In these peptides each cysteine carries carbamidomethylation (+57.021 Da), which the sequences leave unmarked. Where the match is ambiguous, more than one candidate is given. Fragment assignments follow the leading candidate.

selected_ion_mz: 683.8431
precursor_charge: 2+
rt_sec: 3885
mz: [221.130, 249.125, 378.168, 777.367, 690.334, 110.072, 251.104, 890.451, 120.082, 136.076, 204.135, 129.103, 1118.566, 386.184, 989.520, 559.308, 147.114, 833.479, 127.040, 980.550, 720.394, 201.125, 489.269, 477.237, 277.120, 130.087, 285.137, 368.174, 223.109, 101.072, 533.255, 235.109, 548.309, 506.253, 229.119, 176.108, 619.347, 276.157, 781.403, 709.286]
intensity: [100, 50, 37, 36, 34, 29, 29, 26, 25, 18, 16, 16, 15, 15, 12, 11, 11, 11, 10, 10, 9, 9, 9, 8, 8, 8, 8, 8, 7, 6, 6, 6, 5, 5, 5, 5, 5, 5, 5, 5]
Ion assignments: y1 147.114; y2 276.157; y4 506.253; y6 690.334; y7 777.367; y8 890.451; y9 989.520; y10 1118.566; b2 249.125; b3 378.168; b4 477.237; y1-18 129.103; y1-17 130.087; a2 221.130; int. IS 201.125; int. EV 229.119; int. FE 277.120; immonium F 120.082
Proposed sequence: TFEVISPSTEEK (99%)
Mods: none | Molecular formula: C60H95N13O23 | Precursor error: +3.9 ppm | Protein match: Aldehyde dehydrogenase (NAD(P)(+)) (ALD5, A0A1D8PGT5) | Protein's organism: Candida albicans
Further peaks fit a co-eluting peptide: FTHFLTAGSSIGK [z=2] - y2 204.135; b3 386.184; b4 533.255; y6 548.309; y7 619.347; y8 720.394; y9 833.479; y10 980.550

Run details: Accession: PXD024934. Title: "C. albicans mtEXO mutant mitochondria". Sampled organism(s): Candida albicans. Sample conditions: material: isolated mitochondria; extract: FASP trypsin digest. Proteins were proteolysed with trypsin. The instrument was LTQ Orbitrap Elite, and the fragmentation method was HCD.